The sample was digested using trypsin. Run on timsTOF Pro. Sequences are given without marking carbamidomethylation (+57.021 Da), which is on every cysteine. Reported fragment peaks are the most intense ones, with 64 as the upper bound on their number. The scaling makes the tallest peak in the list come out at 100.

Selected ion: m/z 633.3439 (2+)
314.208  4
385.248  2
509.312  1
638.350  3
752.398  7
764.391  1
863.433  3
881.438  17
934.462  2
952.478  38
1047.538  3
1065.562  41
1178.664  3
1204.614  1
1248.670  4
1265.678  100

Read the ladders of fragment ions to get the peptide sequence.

The precursor at m/z 633.3439 with charge 2+ has a neutral mass of 1264.673 Da.

Take water plus a proton (19.018) as the start and read the y series from the C-terminus:
y? 509.312: +490.294 = unidentified residues
y? 638.350: +129.038 = E
y? 752.398: +114.048 = N
y? 881.438: +129.040 = E
y? 952.478: +71.040 = A
y? 1065.562: +113.084 = L/I
y? 1178.664: +113.102 = L/I
From the end of the y ladder to the whole peptide (MH+): 87.02 = S

The b-ion series, read from the N-terminus, with a start of 1.007 (one proton):
b? 314.208: +313.201 = unidentified residues
b? 385.248: +71.040 = A

Result: SLLAENE<gap 490.294>, incomplete where a mass is shown. L is written for L/I.

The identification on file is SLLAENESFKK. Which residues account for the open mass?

490.294 Da is SFKK, whose residues add up to 490.290.
Whole peptide: calculated 1264.666 Da, measured 1264.673.

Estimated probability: 99%
Labelled peaks: 314.208 = b3 | 385.248 = b4 | 509.312 = y4 | 638.350 = y5 | 752.398 = y6 | 863.433 = y7-18 | 881.438 = y7 | 934.462 = y8-18 | 952.478 = y8 | 1047.538 = y9-18 | 1065.562 = y9 | 1178.664 = y10 | 1265.678 = precursor